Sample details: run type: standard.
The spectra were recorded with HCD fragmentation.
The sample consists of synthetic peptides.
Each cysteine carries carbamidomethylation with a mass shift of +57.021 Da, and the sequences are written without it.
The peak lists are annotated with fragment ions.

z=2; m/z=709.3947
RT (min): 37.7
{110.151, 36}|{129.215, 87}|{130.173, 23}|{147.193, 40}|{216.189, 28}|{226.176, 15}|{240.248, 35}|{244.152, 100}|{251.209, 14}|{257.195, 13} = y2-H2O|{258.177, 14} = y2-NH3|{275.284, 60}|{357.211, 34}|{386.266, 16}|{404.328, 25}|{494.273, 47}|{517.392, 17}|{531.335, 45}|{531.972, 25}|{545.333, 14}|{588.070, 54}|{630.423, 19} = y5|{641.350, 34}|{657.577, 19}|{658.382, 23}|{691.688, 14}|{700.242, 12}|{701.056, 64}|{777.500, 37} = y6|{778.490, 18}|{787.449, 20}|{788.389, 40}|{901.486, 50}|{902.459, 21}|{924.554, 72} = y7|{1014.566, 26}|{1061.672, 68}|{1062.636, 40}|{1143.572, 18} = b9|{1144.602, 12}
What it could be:
1) NEIHFFLIEKK (prob. 0.90)
Modified residues: none | Molecular formula: C68H104N16O17 | Error: -1.2 ppm | Matched intensity: 13% | Observed mass: 1416.775 Da | Stretches of unproven order: N1-H4, L7-E9